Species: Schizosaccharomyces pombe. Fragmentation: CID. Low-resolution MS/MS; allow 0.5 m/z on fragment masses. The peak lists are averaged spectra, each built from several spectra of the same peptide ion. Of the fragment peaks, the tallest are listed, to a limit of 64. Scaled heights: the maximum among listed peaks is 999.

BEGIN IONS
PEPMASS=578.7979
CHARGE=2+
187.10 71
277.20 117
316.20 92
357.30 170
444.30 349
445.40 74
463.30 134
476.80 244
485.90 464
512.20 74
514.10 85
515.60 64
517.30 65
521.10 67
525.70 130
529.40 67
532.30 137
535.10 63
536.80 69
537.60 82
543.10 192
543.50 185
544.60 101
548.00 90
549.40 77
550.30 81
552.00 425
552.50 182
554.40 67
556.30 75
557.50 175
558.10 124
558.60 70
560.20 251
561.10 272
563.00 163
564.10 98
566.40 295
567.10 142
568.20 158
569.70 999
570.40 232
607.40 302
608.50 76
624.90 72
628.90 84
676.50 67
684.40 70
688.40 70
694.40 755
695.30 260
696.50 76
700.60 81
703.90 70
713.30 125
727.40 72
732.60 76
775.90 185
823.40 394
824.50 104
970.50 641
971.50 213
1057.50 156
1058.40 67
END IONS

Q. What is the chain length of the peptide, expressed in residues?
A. Length: 10 residues.

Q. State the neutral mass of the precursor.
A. In daltons, 1155.581, from (m/z − 1.00728) × 2.

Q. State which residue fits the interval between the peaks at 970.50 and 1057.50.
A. A gap of 87.00 fits serine (S), residue mass 87.03.

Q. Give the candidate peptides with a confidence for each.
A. VSFESYSPLK (confidence 99%)

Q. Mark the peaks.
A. {"357.30": "y3", "444.30": "y4", "607.40": "y5", "694.40": "y6", "823.40": "y7", "970.50": "y8", "485.90": "y8++", "1057.50": "y9", "529.40": "y9++", "187.10": "b2", "463.30": "b4", "550.30": "b5", "713.30": "b6", "676.50": "y6-H2O", "316.20": "b3-H2O", "532.30": "b5-H2O", "569.70": "p-H2O++", "445.40": "y4 isotope", "608.50": "y5 isotope", "824.50": "y7 isotope", "971.50": "y8 isotope", "1058.40": "y9 isotope"}

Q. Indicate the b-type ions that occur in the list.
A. b2, b4, b5 and b6.

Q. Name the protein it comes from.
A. CRAL-TRIO domain-containing protein C589.09, mitochondrial (SPAC589.09, Q9HDZ5), residues 41 to 50.

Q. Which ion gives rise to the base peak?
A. m/z 569.70: p-H2O++, the whole peptide after loss of water.